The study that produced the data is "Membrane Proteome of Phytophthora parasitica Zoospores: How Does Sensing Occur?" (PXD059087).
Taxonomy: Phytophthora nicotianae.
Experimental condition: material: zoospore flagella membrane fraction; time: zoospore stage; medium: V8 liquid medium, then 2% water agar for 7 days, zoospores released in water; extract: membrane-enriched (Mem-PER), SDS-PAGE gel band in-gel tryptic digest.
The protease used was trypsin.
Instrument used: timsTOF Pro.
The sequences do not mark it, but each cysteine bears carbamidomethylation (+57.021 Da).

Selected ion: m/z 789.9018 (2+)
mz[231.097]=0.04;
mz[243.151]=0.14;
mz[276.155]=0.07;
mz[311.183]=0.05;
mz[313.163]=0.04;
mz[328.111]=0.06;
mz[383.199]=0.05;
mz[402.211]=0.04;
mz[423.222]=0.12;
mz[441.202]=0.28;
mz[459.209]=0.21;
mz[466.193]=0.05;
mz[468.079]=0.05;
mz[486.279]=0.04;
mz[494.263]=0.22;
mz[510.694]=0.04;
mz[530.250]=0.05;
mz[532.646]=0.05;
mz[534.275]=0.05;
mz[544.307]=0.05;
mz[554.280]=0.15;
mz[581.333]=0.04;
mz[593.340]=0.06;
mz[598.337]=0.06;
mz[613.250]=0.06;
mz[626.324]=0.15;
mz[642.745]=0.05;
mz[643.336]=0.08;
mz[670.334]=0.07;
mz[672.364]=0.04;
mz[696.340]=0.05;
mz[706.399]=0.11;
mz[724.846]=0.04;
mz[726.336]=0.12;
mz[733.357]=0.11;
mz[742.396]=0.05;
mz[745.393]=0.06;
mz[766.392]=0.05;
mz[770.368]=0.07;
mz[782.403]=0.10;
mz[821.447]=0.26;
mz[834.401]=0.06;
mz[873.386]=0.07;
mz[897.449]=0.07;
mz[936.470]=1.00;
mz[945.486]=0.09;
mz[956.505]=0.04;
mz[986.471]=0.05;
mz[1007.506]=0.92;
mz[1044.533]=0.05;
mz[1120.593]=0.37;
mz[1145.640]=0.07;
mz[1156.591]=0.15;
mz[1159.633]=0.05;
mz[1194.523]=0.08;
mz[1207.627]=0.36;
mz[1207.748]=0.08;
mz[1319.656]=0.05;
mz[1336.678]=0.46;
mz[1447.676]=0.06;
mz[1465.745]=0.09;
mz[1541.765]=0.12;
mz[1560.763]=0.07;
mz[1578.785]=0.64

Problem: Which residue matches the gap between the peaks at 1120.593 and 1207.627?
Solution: Between the peaks lies a gap of 87.034, matching serine (S), for which the residue mass is 87.032.

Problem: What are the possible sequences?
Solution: IEESLADDLVAFEK, almost certain

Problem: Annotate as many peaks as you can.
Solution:
- y2, 276.155
- y3, 423.222
- y4, 494.263
- y5, 593.340
- y7, 821.447
- y8, 936.470
- y9, 1007.506
- y10, 1120.593
- y11, 1207.627
- y12, 1336.678
- y13^2, 733.357
- b4, 459.209
- b6, 643.336
- b8, 873.386
- b9, 986.471
- b11, 1156.591
- y12-17, 1319.656
- y13-18, 1447.676
- y13-17^2, 724.846
- b4-18, 441.202
- b5-18, 554.280

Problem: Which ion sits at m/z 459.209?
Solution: Assignment for m/z 459.209: b4, i.e. the first 4 residues (IEES), charge 1+.

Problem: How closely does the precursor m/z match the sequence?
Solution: Error in ppm: +4.2 (calculated m/z 789.8985).